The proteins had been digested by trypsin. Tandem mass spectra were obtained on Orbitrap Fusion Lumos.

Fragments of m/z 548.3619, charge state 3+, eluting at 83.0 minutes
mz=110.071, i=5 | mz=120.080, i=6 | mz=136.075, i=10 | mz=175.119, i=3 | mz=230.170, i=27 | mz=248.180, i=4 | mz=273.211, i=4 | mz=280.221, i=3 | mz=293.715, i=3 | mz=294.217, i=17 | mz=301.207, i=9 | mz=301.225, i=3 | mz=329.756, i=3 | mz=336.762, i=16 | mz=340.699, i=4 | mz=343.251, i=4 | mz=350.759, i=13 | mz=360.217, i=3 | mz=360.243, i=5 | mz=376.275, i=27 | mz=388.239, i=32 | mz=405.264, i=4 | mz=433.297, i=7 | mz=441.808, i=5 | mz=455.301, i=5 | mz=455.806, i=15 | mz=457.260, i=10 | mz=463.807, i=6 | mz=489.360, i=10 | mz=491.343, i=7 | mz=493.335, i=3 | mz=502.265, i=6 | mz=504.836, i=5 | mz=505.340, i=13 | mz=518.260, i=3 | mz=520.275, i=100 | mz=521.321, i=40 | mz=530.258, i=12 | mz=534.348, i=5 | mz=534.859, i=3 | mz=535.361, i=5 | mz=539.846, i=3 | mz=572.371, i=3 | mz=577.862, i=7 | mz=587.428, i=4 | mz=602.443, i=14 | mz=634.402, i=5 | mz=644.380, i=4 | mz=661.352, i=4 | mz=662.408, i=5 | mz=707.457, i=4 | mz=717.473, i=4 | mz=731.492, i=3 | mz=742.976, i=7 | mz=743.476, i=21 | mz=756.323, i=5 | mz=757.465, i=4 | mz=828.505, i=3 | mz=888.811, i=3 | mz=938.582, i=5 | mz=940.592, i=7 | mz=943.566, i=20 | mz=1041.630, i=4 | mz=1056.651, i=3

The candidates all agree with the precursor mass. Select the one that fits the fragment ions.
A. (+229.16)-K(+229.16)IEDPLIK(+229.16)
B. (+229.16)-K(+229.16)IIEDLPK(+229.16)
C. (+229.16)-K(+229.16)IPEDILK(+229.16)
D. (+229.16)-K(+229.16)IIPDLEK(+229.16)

(C)
Looking at matched b and y ions, we get 12 for A, 8 for B, 14 for C and 7 for D.

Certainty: 99%
Fragment annotation: b5++ at 521.321, intact tag at 230.170, y1 at 376.275, y6 at 943.566, b1++ at 294.217, y3 at 602.443, b2++ at 350.759, y2 at 489.360, b6++ at 577.862, b4++ at 463.807, b7++ at 634.402, b5 at 1041.630, b1 at 587.428, y4 at 717.473, y5-H2O at 828.505, y7 at 1056.651